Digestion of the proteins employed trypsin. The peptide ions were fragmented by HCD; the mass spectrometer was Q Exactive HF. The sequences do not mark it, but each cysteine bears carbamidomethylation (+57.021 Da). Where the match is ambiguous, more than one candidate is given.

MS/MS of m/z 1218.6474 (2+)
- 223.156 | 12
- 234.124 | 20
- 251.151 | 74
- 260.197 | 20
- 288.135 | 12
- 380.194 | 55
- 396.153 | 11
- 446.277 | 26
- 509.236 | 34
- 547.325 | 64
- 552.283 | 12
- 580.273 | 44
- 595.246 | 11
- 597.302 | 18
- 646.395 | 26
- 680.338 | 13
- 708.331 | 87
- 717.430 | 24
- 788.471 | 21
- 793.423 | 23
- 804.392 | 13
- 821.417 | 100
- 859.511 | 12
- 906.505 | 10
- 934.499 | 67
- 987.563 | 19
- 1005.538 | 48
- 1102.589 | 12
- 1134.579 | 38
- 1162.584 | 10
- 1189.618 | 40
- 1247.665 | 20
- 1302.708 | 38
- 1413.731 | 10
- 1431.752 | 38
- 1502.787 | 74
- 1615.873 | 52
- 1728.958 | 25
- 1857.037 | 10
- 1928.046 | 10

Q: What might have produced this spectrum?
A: LHEEAQLLAELSDQAAAVTWLK 0.99

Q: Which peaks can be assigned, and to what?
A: 223.156 a2, 251.151 b2, 260.197 y2, 288.135 internal TW, 380.194 b3, 396.153 internal HEE, 446.277 y3, 509.236 b4, 547.325 y4, 552.283 a5, 580.273 b5, 646.395 y5, 680.338 a6, 708.331 b6, 717.430 y6, 788.471 y7, 793.423 a7, 804.392 b7-NH3, 821.417 b7, 859.511 y8, 906.505 a8, 934.499 b8, 987.563 y9, 1005.538 b9, 1102.589 y10, 1134.579 b10, 1189.618 y11, 1247.665 b11, 1302.708 y12, 1413.731 y13-H2O, 1431.752 y13, 1502.787 y14, 1615.873 y15, 1728.958 y16, 1928.046 y18

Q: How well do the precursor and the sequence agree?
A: The m/z calculates to 1218.6421, so the error is +4.4 ppm.